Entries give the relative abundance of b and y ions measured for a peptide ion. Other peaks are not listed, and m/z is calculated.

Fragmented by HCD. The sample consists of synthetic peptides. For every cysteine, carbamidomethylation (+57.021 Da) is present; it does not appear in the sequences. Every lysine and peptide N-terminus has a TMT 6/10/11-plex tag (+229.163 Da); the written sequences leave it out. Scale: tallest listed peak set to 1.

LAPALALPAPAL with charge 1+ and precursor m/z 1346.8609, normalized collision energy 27
300.192/0.05 (y(3))
343.254/0.03 (b(1))
414.291/0.13 (b(2))
468.282/0.09 (y(5))
581.366/0.04 (y(6))
582.381/0.05 (b(4))
695.465/0.13 (b(5))
766.502/0.37 (b(6))
879.586/1.00 (b(7))
933.577/0.06 (y(10))
976.639/0.02 (b(8))
1004.614/0.02 (y(11))
1047.676/0.21 (b(9))
1215.766/0.03 (b(11))

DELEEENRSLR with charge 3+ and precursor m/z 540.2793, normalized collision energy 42
175.119/0.92 (y(1))
266.172/0.06 (y(4)++)
288.203/0.13 (y(2))
323.193/0.80 (y(5)++)
345.197/0.40 (b(1))
375.235/0.35 (y(3))
387.714/0.27 (y(6)++)
452.236/0.29 (y(7)++)
474.240/1.00 (b(2))
516.757/0.04 (y(8)++)
573.299/0.12 (y(9)++)
587.324/0.46 (b(3))
622.801/0.09 (b(8)++)
637.820/0.20 (y(10)++)
645.379/0.02 (y(5))
666.317/0.06 (b(9)++)
716.366/0.34 (b(4))
845.409/0.14 (b(5))
903.464/0.01 (y(7))
974.452/0.05 (b(6))
1032.507/0.01 (y(8))
1088.495/0.01 (b(7))

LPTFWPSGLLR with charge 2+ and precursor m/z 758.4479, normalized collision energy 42
175.119/0.56 (y(1))
288.203/0.06 (y(2))
343.254/1.00 (b(1))
401.287/0.02 (y(3))
458.309/0.08 (y(4))
488.274/0.03 (y(8)++)
541.355/0.12 (b(3))
545.341/0.03 (y(5))
642.393/0.34 (y(6))
688.423/0.19 (b(4))
828.473/0.10 (y(7))
874.502/0.10 (b(5))
975.541/0.08 (y(8))
1058.587/0.02 (b(7))
1076.589/0.06 (y(9))
1115.609/0.02 (b(8))
1173.641/0.55 (y(10))

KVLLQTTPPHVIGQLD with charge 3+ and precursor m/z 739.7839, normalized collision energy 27
247.129/0.17 (y(2))
294.218/0.03 (b(1)++)
343.752/0.07 (b(2)++)
375.187/0.10 (y(3))
400.294/0.27 (b(3)++)
432.209/0.10 (y(4))
456.836/0.33 (b(4)++)
520.865/0.33 (b(5)++)
545.293/0.40 (y(5))
571.389/0.30 (b(6)++)
621.913/1.00 (b(7)++)
644.361/0.10 (y(6))
781.420/0.03 (y(7))
787.495/0.83 (b(10)++)
837.029/0.63 (b(11)++)
893.571/0.23 (b(12)++)
922.082/0.13 (b(13)++)
975.526/0.23 (y(9))
986.111/0.07 (b(14)++)
1076.573/0.07 (y(10))
1177.621/0.03 (y(11))
1242.819/0.13 (b(7))

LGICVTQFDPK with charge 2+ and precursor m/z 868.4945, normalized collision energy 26
343.254/0.04 (b(1))
376.276/0.02 (y(1))
400.276/0.02 (b(2))
473.328/1.00 (y(2))
513.360/0.05 (b(3))
588.355/0.03 (y(3))
673.390/0.03 (b(4))
735.424/0.02 (y(4))
772.459/0.04 (b(5))
863.482/0.01 (y(5))
873.507/0.02 (b(6))
964.530/0.03 (y(6))
1001.565/0.03 (b(7))
1063.599/0.01 (y(7))
1148.634/0.03 (b(8))
1223.629/0.03 (y(8))
1263.661/0.65 (b(9))
1393.735/0.03 (y(10))